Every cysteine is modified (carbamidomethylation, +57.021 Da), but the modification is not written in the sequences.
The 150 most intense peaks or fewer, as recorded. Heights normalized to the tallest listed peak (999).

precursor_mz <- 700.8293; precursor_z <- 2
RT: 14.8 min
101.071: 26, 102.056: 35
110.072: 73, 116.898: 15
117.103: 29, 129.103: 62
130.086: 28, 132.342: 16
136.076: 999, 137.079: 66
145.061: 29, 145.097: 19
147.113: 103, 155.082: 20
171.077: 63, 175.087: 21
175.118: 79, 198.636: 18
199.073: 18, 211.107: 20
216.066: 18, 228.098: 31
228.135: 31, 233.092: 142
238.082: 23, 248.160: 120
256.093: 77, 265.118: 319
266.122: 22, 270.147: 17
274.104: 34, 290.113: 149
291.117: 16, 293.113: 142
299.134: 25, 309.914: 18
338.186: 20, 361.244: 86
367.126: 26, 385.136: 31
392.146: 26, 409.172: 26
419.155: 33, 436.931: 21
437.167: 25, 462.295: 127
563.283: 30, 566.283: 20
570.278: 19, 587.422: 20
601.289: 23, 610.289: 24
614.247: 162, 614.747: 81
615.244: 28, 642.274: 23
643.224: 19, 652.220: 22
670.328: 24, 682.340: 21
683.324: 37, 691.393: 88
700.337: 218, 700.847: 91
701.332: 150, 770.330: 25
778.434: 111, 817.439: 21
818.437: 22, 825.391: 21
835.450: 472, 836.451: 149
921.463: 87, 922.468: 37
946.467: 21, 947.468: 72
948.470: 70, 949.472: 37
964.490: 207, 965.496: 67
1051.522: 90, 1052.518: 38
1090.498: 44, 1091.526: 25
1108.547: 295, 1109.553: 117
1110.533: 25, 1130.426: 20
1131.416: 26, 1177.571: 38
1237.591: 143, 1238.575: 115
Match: [Acetyl]-YSGSEGSTQTLTK
Confidence: 99%
Theoretical neutral mass: 1399.6467 Da
Share of listed intensity explained: 63%
Bonds covered: 10 of 12
Species: Homo sapiens
Measured neutral mass: 1399.644 Da
Order not fixed by the main ion series: Y1-S2, T8-Q9
Identified fragments:
ion	m/z
y1	147.11
y2	248.16
y3	361.24
y4	462.30
y6	691.39
y7	778.43
y8	835.45
y9	964.49
y10	1051.52
y11	1108.55
b2	293.11
b4	437.17
y1-18	129.10
y1-17	130.09
y8-18	817.44
y9-17	947.47
y11-17	1091.53
y12-18	1177.57
b4-18	419.16
a2	265.12
a4	409.17
internal-SG	145.06
internal-GSE-18	256.09
internal-GSE	274.10
imm(Q)	101.07
imm(E)	102.06
imm(Y)	136.08
imm(Y)+i	137.08
a2+i	266.12
y8-18+i	818.44
y8+i	836.45
y9-17+i	948.47
y9-17+2i	949.47
y9+i	965.50
y10+i	1052.52
y11+i	1109.55

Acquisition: Organism(s): Homo sapiens. Experimental condition: run type: fraction series; strain: MHCC97H; material: cells; health: hepatocellular carcinoma; method: Q Exactive, data-dependent LC-MS/MS; fraction: fraction 19. Note that fragmentation was by HCD.